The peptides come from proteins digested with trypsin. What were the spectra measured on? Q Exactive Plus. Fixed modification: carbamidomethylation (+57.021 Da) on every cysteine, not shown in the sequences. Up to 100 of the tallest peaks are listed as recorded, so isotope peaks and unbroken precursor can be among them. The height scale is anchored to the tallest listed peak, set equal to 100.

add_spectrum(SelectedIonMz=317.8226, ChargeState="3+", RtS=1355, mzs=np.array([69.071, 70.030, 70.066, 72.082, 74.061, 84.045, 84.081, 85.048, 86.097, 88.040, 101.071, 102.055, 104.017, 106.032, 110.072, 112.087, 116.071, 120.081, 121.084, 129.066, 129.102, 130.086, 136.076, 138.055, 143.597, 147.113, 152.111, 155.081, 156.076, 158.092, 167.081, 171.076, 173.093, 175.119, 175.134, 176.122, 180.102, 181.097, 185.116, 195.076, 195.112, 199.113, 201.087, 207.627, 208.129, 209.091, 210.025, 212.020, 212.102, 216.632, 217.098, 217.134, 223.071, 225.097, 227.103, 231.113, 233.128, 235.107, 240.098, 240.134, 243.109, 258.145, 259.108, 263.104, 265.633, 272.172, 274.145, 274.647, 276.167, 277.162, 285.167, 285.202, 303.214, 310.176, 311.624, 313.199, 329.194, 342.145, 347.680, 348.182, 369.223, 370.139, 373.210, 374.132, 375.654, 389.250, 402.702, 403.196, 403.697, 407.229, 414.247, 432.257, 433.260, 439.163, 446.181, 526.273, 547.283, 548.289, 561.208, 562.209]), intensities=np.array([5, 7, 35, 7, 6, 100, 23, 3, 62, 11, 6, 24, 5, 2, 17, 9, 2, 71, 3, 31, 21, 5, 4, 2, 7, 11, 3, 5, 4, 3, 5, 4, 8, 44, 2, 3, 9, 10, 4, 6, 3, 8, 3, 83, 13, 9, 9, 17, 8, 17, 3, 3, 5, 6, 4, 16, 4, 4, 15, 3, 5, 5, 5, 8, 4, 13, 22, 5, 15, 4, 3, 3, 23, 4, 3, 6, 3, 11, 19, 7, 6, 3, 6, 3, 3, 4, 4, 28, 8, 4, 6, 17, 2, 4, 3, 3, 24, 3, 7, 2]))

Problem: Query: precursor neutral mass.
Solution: A neutral mass of 950.446 Da follows from (m/z − 1.00728) × 3.

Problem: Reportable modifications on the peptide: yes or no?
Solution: No, there is none to report.

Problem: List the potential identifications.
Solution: EQFDEKR
Chance of being right: 0.99

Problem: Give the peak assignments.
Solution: y1 +R 175.119; y2 +K 303.214; y2++ 152.111; y3 +E 432.257; y3++ 216.632; y4 +D 547.283; y4++ 274.145; y5++ +F 347.680; y1-NH3 158.092; y2-H2O 285.202; y2-NH3++ 143.597; y3-H2O 414.247; y3-H2O++ 207.627; y4-NH3++ 265.633; y6-H2O++ 402.702; y6-NH3++ 403.196; b2-H2O 240.098; a1 102.055; Imm-E-H2O 84.045; Imm-K-NH3 84.081; Imm-D 88.040; Imm-Q 101.071; Imm-R-NH3 112.087; Imm-F 120.081; Imm-E-H2O iso1 85.048; Imm-F iso1 121.084; y1 iso1 176.122; y3-H2O++ iso1 208.129; y3++ iso1 217.134; y4++ iso1 274.647; y5++ iso1 348.182; y6-NH3++ iso1 403.697; y3 iso1 433.260; y4 iso1 548.289

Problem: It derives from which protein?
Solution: Poly(A)-specific ribonuclease PARN (Parn, Q8VDG3), residues 144 to 150.

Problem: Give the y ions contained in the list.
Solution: y1, y2, y3, y4 and y5.

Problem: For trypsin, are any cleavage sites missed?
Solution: 1 altogether: after K6.

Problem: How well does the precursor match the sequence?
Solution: The m/z should be 317.8225 in theory, so the error is +0.2 ppm.